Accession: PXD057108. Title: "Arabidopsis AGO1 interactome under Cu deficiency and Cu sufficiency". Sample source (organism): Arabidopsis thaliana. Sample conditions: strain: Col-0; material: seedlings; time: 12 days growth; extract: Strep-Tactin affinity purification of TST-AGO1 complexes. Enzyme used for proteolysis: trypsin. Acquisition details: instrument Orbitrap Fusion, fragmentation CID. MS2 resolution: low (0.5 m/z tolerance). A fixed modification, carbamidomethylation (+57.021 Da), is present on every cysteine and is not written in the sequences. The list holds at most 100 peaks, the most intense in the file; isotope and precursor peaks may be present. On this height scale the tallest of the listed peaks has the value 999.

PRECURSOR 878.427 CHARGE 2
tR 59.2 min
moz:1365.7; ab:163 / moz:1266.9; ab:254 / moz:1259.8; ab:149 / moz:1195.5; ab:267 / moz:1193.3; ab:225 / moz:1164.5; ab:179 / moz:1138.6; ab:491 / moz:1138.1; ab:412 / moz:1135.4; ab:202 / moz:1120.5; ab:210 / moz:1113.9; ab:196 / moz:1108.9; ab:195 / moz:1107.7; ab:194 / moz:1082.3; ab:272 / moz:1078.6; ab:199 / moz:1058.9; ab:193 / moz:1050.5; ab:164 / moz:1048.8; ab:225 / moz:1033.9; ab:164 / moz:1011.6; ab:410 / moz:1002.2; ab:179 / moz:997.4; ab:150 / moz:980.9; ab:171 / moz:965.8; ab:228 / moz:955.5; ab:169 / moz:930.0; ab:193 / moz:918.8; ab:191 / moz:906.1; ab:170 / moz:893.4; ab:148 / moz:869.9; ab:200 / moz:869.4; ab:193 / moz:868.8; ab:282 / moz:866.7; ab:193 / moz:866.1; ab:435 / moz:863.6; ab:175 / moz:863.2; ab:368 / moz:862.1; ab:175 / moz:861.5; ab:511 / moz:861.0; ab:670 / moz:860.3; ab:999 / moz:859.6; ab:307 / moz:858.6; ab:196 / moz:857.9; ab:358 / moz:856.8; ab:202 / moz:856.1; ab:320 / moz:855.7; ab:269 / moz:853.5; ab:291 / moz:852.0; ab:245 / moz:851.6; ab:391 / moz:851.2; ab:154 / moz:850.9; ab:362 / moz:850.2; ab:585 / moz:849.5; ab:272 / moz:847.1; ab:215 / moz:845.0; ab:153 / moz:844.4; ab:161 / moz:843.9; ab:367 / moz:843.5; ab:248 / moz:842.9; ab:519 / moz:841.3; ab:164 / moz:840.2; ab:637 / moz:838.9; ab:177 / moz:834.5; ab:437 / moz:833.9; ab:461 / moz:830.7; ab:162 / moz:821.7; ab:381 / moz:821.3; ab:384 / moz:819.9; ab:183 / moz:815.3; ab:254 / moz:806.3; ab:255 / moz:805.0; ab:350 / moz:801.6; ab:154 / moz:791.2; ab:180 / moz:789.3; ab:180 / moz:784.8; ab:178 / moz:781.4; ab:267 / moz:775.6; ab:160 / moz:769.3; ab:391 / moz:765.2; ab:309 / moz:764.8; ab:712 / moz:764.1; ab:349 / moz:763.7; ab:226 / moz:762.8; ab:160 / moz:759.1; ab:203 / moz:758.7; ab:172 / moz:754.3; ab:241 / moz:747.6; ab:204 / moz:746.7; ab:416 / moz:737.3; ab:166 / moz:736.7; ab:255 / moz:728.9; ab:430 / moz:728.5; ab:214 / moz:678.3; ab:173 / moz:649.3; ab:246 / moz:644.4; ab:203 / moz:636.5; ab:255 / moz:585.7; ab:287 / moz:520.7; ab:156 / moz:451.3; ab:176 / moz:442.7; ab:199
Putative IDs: {"FGGIDALAQEYGQGMAK": "90%"}
Formula: C77H118N20O25S
Calculated mass: 1754.8298 Da
Backbone bonds with an ion: 5 of 16
Precursor neutral mass: 1754.839 Da
Residues the ladder does not order: G2-A6, Q9-E10, Y11-K17
Fragment ions: y7 (754.3) | y16^2+ (805.0) | prec-18^2+ (869.4) | y9 (1011.6) | y10 (1082.3) | y11 (1195.5)